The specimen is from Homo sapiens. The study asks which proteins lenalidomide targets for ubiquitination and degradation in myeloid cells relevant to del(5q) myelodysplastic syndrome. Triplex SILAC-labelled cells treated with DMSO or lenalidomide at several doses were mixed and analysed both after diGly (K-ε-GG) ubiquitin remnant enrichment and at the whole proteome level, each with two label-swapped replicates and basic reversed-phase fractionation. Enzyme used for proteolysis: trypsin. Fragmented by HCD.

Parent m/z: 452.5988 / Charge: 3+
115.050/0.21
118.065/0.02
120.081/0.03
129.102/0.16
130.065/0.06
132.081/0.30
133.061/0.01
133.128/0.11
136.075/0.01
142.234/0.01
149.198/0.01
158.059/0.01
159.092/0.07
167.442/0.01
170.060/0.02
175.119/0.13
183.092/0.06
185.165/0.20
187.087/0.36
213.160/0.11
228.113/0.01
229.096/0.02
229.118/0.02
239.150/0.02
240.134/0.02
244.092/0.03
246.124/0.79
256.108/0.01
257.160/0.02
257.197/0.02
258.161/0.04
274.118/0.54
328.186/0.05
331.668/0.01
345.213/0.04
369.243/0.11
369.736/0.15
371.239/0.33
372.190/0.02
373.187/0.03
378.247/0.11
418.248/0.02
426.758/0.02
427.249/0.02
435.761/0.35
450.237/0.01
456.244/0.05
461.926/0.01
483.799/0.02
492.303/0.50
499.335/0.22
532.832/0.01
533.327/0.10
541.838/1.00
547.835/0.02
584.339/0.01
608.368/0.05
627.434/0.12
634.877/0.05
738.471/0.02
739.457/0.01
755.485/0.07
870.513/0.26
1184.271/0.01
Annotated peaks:
175.119 → y_1+
371.239 → y_3+
499.335 → y_4+
627.434 → y_5+
755.485 → y_6+
378.247 → y_6++
870.513 → y_7+
435.761 → y_7++
492.303 → y_8++
541.838 → y_9++
634.877 → y_10++
274.118 → b_2+
373.187 → b_3+
257.160 → y_2-NH3+
369.736 → y_6-NH3++
426.758 → y_7-H2O++
427.249 → y_7-NH3++
532.832 → y_9-H2O++
533.327 → y_9-NH3++
256.108 → b_2-H2O+
246.124 → a_2+
185.165 → int(VI-CO)
213.160 → int(VI)
229.118 → int(ID)
244.092 → int(DQ)
257.197 → int(KK)
328.186 → int(VID)
372.190 → int(DQK)
456.244 → int(VIDQ)
159.092 → W immonium
Suggested sequence: SWVIDQKKPVR
Reliability: 99%
Not ruled out: none
Calculated mass: 1354.7721 Da; Error: +1.8 ppm; Intensity explained: 74%; Backbone bonds with an ion: 9 of 10; From protein: Obg-like ATPase 1 (OLA1, Q9NTK5); Protein positions: 191-201; Order not fixed by the main ion series: P9-V10